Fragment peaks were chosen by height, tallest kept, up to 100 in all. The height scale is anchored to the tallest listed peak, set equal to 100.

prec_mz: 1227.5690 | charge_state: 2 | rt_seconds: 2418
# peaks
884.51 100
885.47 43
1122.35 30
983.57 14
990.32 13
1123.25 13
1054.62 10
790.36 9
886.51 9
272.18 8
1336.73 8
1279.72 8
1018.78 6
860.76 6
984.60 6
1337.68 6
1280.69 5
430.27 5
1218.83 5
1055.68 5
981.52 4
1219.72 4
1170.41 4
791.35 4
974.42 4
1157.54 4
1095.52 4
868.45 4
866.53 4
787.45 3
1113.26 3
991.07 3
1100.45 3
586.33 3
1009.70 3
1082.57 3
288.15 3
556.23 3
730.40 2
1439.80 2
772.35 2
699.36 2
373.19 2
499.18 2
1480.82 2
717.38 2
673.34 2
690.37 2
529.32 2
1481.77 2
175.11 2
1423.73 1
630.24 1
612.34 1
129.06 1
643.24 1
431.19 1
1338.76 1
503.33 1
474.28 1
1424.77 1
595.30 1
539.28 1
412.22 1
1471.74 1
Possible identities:
1) VDCTGPGSGAEGSGPGAAVPGGSGVGTPR	0.99
Error: -0.3 ppm
Bond coverage: 17 of 28
Protein match: TATA-box binding protein associated factor 4 (Taf4, E9QAP7)
Residues: 977-1005
Species: Mus musculus
Precursor neutral mass: 2453.123 Da
Residues the ladder does not order: V1-T4, P6-G7, S8-E11, G12-S13, P15-A17, G22-S23
Explained peaks: 175.11 y1+, 272.18 y2+, 373.19 y3+, 430.27 y4+, 431.19 y4+ M+1, 529.32 y5+, 556.23 b6-NH3+, 586.33 y6+, 630.24 b7+, 699.36 b8-H2O+, 730.40 y8+, 787.45 y9+, 866.53 y10-H2O+, 884.51 y10+, 885.47 y10+ M+1, 974.42 b11+, 983.57 y11+, 984.60 y11+ M+1, 990.32 y24++, 1018.78 y25++, 1054.62 y12+, 1055.68 y12+ M+1, 1100.45 b13-H2O+, 1157.54 b14-H2O+, 1218.83 p-H2O++, 1279.72 y15+, 1280.69 y15+ M+1, 1336.73 y16+, 1337.68 y16+ M+1, 1471.74 b18+, 1480.82 y18+, 1481.77 y18+ M+1

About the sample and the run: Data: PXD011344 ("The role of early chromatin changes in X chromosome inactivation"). The biological material was derived from Mus musculus. The study examines the order of chromatin and transcription changes during X chromosome loss of activity, induced by doxycycline-driven Xist expression in female mouse embryonic stem cells. To find HDAC3 interaction partners, anti-FLAG immunoprecipitations from endogenously 3xFLAG-tagged HDAC3 cells were compared with untagged parental cells by label-free mass spectrometry, in five replicates each. Conditions of this sample: strain: TX1072 female embryonic stem cell line or derived clone; material: embryonic stem cell nuclear extract; extract: anti-FLAG immunoprecipitation, on-bead digest. Digestion enzyme: trypsin. Recorded with HCD fragmentation (instrument: Orbitrap Fusion). The fragment scans are low resolution (about ±0.5 m/z).